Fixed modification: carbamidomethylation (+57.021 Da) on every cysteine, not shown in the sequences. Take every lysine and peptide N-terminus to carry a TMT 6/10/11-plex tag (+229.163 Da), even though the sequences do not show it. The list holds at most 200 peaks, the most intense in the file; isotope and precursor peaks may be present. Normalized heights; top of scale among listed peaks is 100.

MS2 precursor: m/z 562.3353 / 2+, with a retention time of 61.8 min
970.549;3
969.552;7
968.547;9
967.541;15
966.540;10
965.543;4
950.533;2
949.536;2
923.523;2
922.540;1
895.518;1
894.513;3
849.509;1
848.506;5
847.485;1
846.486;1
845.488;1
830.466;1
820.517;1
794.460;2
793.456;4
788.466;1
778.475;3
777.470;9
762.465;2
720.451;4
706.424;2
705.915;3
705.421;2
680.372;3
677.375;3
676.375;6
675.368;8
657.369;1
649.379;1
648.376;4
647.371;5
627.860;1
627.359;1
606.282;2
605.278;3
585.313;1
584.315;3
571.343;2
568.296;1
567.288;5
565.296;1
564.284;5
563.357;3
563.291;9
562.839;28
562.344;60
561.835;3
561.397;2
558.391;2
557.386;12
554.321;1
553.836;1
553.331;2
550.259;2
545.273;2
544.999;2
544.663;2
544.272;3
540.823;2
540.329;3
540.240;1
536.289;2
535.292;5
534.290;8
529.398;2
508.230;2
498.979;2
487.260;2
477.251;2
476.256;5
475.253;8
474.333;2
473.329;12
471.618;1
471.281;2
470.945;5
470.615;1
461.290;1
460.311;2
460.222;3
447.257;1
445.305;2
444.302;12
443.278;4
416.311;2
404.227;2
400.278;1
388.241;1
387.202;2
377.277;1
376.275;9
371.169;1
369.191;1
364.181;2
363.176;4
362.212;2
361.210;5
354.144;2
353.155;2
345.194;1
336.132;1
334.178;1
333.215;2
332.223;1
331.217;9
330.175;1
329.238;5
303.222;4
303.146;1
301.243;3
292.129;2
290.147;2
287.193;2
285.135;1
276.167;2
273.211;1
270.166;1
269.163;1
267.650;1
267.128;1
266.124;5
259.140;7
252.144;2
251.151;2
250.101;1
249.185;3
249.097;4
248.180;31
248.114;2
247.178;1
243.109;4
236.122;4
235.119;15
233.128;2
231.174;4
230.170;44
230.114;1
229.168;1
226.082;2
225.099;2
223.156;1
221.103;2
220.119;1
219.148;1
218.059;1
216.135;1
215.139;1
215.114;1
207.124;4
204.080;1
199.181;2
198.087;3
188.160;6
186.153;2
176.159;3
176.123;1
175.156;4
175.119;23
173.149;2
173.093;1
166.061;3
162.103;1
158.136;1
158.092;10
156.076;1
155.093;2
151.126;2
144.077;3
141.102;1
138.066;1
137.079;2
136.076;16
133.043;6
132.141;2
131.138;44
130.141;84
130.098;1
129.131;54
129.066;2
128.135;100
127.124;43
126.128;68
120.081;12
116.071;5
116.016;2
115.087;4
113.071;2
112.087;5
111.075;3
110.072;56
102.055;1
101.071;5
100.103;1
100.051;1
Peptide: TLIYGATR
Confidence: 0.99
Runners-up: none
PTMs: only the fixed ones | Theoretical neutral mass: 1122.6600 Da | Mass error: -3.5 ppm | Cleavages seen: 7 of 7 | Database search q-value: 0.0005 | Protein match: Ig lamda chain variable region (A0A6B9SF33) | Protein's organism: Bos taurus
Assignments:
| m/z | ion |
|---|---|
| 112.087 | R-NH3 immonium |
| 126.128 | tag reporter |
| 127.124 | tag reporter |
| 128.135 | tag reporter |
| 129.131 | tag reporter |
| 130.141 | tag reporter |
| 131.138 | tag reporter |
| 132.141 | tag reporter iso1 |
| 136.076 | Y immonium |
| 137.079 | Y immonium iso1 |
| 158.092 | y1-NH3 |
| 175.119 | y1 |
| 176.123 | y1 iso1 |
| 230.114 | GAT internal |
| 230.170 | whole tag |
| 231.174 | whole tag iso1 |
| 259.140 | y2-NH3 |
| 276.167 | y2 |
| 292.129 | YGA internal |
| 303.222 | a1 |
| 330.175 | y3-NH3 |
| 331.217 | b1 |
| 332.223 | b1 iso1 |
| 334.178 | IYG internal |
| 387.202 | y4-NH3 |
| 404.227 | y4 |
| 416.311 | a2 |
| 444.302 | b2 |
| 445.305 | b2 iso1 |
| 447.257 | LIYG internal |
| 550.259 | y5-NH3 |
| 553.331 | parent-H2O(2+) |
| 553.836 | parent-H2O(2+) iso1 |
| 557.386 | b3 |
| 558.391 | b3 iso1 |
| 567.288 | y5 |
| 568.296 | y5 iso1 |
| 680.372 | y6 |
| 720.451 | b4 |
| 777.470 | b5 |
| 778.475 | b5 iso1 |
| 793.456 | y7 |
| 794.460 | y7 iso1 |
| 820.517 | a6 |
| 848.506 | b6 |
| 849.509 | b6 iso1 |

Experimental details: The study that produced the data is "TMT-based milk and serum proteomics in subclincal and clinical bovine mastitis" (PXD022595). Species of origin: Bos taurus. Conditions of this sample: material: serum. Protease: trypsin. The data come from Q Exactive.